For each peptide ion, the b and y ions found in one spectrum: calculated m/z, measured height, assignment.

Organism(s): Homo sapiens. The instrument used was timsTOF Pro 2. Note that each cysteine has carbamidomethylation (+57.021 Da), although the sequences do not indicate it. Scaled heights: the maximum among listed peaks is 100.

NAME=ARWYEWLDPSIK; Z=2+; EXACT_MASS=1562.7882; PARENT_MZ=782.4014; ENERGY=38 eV
260.197; 92.0 y2+,
414.225; 48.6 b3+,
444.282; 91.3 y4+,
559.309; 61.6 y5+,
577.288; 42.7 b4+,
706.331; 64.5 b5+,
858.472; 37.0 y7+,
892.410; 53.6 b6+,
1005.494; 55.1 b7+,
1120.521; 100.0 b8+,
1304.606; 34.8 b10+

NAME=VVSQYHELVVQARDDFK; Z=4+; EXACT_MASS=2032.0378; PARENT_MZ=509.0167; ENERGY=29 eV
294.181; 65.7 y2+,
357.682; 100.0 b6++,
409.208; 42.8 y3+,
489.754; 66.8 y8++,
524.235; 71.7 y4+,
660.351; 81.3 y11++,
677.362; 66.3 b12++,
714.357; 33.1 b6+,
728.881; 64.5 y12++,
751.373; 49.4 y6+,
810.412; 53.0 y13++,
870.439; 27.1 b15++,
879.432; 80.1 y7+,
956.484; 33.7 b8+,
978.500; 48.2 y8+,
1077.569; 10.8 y9+,
1190.653; 39.2 y10+

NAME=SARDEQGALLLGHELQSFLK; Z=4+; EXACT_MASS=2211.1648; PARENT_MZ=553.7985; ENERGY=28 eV
280.127; 44.1 b5++,
372.667; 38.1 b7++,
407.265; 25.6 y3+,
408.186; 33.1 b8++,
430.204; 42.0 b4+,
464.728; 39.5 b9++,
494.297; 31.7 y4+,
501.274; 29.2 y8++,
529.785; 77.6 y9++,
559.247; 27.1 b5+,
586.327; 79.3 y10++,
622.356; 28.1 y5+,
642.869; 60.5 y11++,
687.306; 16.7 b6+,
699.411; 9.3 y12++,
734.930; 45.6 y13++,
735.440; 36.3 y6+,
744.327; 100.0 b7+,
763.440; 38.8 y14++,
815.364; 20.3 b8+,
827.470; 39.9 y15++,
864.483; 27.1 y7+,
928.448; 21.4 b9+,
1001.541; 32.7 y8+,
1058.563; 3.2 y9+,
1171.647; 14.2 y10+

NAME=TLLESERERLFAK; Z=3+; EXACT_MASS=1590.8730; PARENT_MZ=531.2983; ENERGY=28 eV
215.139; 2.3 b2+,
317.705; 4.1 y5++,
328.223; 2.2 b3+,
365.218; 2.1 y3+,
457.266; 1.2 b4+,
460.277; 2.8 y7++,
478.302; 1.2 y4+,
479.746; 0.2 b8++,
524.799; 2.3 y8++,
544.298; 1.5 b5+,
557.796; 1.7 b9++,
568.315; 5.9 y9++,
614.338; 2.8 b10++,
632.836; 18.8 y10++,
634.404; 1.5 y5+,
687.872; 5.4 b11++,
689.378; 100.0 y11++,
723.391; 4.3 b12++,
745.920; 16.2 y12++,
763.446; 2.4 y6+,
829.441; 1.3 b7+,
958.484; 1.6 b8+

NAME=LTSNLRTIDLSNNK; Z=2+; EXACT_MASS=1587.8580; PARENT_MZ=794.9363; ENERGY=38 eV
261.156; 67.6 y2+,
375.199; 79.2 y3+,
462.231; 63.6 y4+,
575.315; 100.0 y5+,
685.399; 35.3 b6+,
690.342; 37.6 y6+,
786.447; 33.0 b7+,
899.531; 86.1 b8+,
904.473; 41.0 y8+,
1014.558; 46.2 b9+,
1442.760; 70.5 b13+

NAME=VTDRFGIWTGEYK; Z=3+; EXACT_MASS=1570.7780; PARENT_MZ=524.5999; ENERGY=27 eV
310.176; 70.3 y2+,
392.187; 59.5 y6++,
488.256; 63.1 b8++,
496.240; 43.6 y4+,
597.288; 31.3 y5+,
676.341; 29.2 b6+,
686.338; 63.1 y11++,
736.862; 100.0 y12++,
783.367; 4.6 y6+,
789.425; 40.5 b7+

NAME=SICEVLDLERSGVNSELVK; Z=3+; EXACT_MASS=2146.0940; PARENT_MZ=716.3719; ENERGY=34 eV
359.265; 38.5 y3+,
361.154; 30.1 b3+,
488.308; 26.0 y4+,
544.807; 39.3 y10++,
589.265; 33.5 b5+,
609.328; 58.2 y11++,
665.870; 60.7 y12++,
689.383; 43.5 y6+,
702.349; 34.3 b6+,
723.383; 67.4 y13++,
779.925; 44.8 y14++,
786.888; 35.2 b14++,
788.451; 34.3 y7+,
829.460; 91.2 y15++,
845.473; 25.1 y8+,
893.981; 50.6 y16++,
973.996; 100.0 y17++,
1030.538; 40.2 y18++,
1330.733; 30.5 y12+

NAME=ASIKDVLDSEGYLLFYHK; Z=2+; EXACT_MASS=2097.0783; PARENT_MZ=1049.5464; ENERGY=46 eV
447.235; 52.3 y3+,
515.282; 55.3 b5+,
594.303; 100.0 y4+,
614.351; 43.9 b6+,
727.435; 53.0 b7+,
842.462; 37.9 b8+,
929.494; 53.8 b9+,
1058.536; 90.1 b10+,
1115.558; 55.3 b11+,
1256.631; 31.8 y10+,
1391.705; 43.2 b13+,
1484.742; 68.2 y12+,
1583.810; 72.0 y13+